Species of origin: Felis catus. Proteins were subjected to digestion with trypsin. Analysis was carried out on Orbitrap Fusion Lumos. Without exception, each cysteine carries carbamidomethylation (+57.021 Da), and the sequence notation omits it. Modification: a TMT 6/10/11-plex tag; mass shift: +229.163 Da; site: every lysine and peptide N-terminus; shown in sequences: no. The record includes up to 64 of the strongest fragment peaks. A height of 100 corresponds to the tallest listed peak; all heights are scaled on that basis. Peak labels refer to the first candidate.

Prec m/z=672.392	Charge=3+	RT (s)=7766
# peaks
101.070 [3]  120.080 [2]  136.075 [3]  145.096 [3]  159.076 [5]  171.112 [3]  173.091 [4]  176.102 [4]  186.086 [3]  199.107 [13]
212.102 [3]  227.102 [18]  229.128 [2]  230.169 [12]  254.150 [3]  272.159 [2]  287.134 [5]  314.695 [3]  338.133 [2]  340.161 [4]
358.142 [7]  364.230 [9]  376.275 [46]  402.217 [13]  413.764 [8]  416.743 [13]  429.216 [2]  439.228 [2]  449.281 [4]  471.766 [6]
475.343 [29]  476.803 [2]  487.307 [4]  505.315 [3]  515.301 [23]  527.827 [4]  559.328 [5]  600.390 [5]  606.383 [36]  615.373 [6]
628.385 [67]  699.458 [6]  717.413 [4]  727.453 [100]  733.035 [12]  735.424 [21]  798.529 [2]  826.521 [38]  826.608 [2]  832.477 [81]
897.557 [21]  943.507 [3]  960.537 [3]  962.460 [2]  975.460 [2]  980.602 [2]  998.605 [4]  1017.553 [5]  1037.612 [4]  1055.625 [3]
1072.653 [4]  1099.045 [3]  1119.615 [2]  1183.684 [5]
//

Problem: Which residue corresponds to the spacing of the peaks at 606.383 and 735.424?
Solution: Gap 129.041: glutamate (E), residue mass 129.043.

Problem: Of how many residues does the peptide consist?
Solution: Residue count: 15.

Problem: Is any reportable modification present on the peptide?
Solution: None to report.

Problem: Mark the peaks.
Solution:
101.070  imm. Q
145.096  AT-CO internal
159.076  TG internal
171.112  VA internal
173.091  AT internal
186.086  GQ internal
199.107  PE-CO internal
227.102  PE internal
230.169  cleaved tag
254.150  VAT-H2O internal
272.159  VAT internal
287.134  TGQ internal
358.142  PEM internal
376.275  y1
402.217  b2
416.743  y5^2
471.766  y6-H2O^2
475.343  y2
487.307  a3
515.301  b3
600.390  a4
606.383  y3
628.385  b4
699.458  a5
717.413  y4-H2O
727.453  b5
735.424  y4
798.529  a6
826.521  b6
832.477  y5
897.557  b7
943.507  y6-NH3
960.537  y6
980.602  b8-H2O
998.605  b8
1017.553  y7
1037.612  b9-H2O
1055.625  b9
1183.684  b10

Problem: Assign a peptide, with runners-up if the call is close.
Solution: GDILVVATGQPEMVK
Reliability: 0.99

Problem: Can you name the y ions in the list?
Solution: y1, y2, y3, y4, y5, y6 and y7.

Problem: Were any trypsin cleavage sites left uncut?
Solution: None present.

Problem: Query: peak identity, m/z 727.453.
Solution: m/z 727.453 is due to b5, that is, the first 5 residues (GDILV), charge 1+.